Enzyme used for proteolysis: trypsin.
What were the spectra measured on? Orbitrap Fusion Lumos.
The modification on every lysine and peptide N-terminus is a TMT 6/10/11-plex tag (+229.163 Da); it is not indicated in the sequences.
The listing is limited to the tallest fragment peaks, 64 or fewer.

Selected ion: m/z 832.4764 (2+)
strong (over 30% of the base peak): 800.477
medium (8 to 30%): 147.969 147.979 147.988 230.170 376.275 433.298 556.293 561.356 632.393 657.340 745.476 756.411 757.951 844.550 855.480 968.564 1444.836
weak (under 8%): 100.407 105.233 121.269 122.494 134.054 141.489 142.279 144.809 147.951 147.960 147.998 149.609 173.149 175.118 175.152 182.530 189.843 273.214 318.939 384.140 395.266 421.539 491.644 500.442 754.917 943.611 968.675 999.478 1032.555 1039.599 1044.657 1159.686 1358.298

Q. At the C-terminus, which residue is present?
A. K, lysine.

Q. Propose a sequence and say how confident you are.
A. M(+15.99)QDTVVLAQGK
Match confidence: almost certain, 99%

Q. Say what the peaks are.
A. 800.477 -> precursor-CH4SO++, 230.170 -> whole tag, 745.476 -> y(5), 756.411 -> b(5)-CH4SO, 433.298 -> y(2), 556.293 -> b(3)-CH4SO, 855.480 -> b(6)-CH4SO, 657.340 -> b(4)-CH4SO, 632.393 -> y(4), 844.550 -> y(6), 561.356 -> y(3), 376.275 -> y(1), 968.564 -> b(7)-CH4SO, 1039.599 -> b(8)-CH4SO, 1044.657 -> y(8), 1159.686 -> y(9), 943.611 -> y(7), 1032.555 -> b(7)

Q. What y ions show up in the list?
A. y1, y2, y3, y4, y5, y6, y7, y8 and y9.

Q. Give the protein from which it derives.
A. PPFIA binding protein 1 (PPFIBP1, A0A8C0Z1S3), residues 350 to 360.